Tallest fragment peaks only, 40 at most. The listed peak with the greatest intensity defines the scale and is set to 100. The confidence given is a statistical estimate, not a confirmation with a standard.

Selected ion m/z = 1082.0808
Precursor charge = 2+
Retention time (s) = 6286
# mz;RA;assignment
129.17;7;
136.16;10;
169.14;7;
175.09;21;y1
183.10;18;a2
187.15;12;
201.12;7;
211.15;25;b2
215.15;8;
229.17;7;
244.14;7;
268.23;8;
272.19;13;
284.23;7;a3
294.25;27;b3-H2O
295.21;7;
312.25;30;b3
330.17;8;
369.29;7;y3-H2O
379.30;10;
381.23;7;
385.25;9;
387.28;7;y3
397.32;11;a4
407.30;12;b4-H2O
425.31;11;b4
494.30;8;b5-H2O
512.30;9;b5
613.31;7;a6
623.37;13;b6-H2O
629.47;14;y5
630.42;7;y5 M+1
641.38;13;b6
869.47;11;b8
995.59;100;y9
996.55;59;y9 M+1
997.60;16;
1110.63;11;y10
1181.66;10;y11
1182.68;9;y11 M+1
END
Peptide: PLTISELDLADPGPDELLVR
Reliability: confident, 99%
Not ruled out: none close
Elemental formula: C96H159N23O33
Theoretical neutral mass: 2162.1471 Da
Mass error: -0.0 ppm
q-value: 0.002
Species: Mycolicibacterium smegmatis
Neutral mass: 2162.147 Da
Order not fixed by the main ion series: P1-L2, L7-D8, P12-D15, E16-L17, L18-V19

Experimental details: The sample originates from Mycolicibacterium smegmatis. Sample details: material: whole cells; medium: Middlebrook 7H9; time: mid-exponential phase (OD600 0.8); genotype: wild type. Proteolysis was carried out with trypsin. The measurements were made on Orbitrap Fusion. Fragment m/z values are accurate only to about 0.5.